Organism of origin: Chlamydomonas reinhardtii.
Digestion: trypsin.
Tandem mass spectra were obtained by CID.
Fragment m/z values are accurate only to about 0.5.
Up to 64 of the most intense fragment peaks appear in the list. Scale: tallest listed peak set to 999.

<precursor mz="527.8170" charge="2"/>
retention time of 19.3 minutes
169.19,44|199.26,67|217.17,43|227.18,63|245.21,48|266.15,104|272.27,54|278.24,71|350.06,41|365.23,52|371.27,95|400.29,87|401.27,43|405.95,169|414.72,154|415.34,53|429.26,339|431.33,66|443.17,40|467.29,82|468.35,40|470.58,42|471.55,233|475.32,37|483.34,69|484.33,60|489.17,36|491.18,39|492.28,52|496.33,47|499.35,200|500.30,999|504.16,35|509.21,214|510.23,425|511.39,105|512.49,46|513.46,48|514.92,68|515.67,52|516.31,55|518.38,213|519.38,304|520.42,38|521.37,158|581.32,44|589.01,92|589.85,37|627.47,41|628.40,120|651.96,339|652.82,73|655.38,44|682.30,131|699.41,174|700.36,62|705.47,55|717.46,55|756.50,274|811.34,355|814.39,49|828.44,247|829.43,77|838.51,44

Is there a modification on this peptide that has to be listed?
Modifications to report: none.

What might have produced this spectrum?
LLEAEVKPR
How sure: 99%

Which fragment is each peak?
199.26 is a_2; 227.18 is b_2; 272.27 is y_2; 400.29 is y_3; 405.95 is y_7-H2O++; 414.72 is y_7++; 471.55 is y_8++; 499.35 is y_4; 628.40 is y_5; 655.38 is b_6; 682.30 is y_6-NH3; 699.41 is y_6; 700.36 is y_6 iso1; 828.44 is y_7; 829.43 is y_7 iso1

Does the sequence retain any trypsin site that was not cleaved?
Count: 0.

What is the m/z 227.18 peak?
The annotation at m/z 227.18 is b_2, which stands for the first 2 residues (LL), charge 1+.